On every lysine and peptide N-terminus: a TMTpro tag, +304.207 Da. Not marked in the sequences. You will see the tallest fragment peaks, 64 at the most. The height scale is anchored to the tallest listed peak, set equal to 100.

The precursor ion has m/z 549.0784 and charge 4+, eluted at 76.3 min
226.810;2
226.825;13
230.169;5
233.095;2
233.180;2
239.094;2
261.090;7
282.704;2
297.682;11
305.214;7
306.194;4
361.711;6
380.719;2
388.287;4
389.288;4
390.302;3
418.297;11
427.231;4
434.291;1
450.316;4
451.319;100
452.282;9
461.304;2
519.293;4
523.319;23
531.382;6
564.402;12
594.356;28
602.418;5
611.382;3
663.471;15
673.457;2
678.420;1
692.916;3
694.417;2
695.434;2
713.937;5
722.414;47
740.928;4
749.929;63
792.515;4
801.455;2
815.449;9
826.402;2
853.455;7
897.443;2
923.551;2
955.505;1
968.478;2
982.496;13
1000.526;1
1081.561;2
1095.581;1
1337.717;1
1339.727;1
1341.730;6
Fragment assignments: 451.319 y1 +K, 564.402 y2 +I, 282.704 y2²⁺, 418.297 b1 +I, 531.382 b2 +I, 602.418 b3 +A, 673.457 b4 +A, 749.929 b11²⁺, 815.449 b12²⁺ +M, 434.291 y1-NH3, 678.420 y3-NH3, 740.928 b11-H2O²⁺, 390.302 a1, 305.214 intact tag
Possible peptides:
1. IIAATNRPLEDMIK: high, 99%
PTMs: only the fixed ones; Chemical formula: C85[13C]14H171N21[15N]4O27S; Mass error: -0.1 ppm; Matched intensity: 47%; Cleavages seen: 7 of 13; Species: Bdellovibrio bacteriovorus; Stretches of unproven order: T5-D11

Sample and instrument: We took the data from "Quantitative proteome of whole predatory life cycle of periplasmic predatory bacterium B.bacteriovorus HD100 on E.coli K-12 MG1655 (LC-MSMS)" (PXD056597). Organism: Bdellovibrio bacteriovorus HD100. Sample details: strain: HD100 and K-12 MG1655; material: cell pellet; genotype: wild type; medium: Ca/HEPES buffer. Enzymatic digestion was performed using trypsin. Tandem mass spectra were obtained on Orbitrap Fusion Lumos.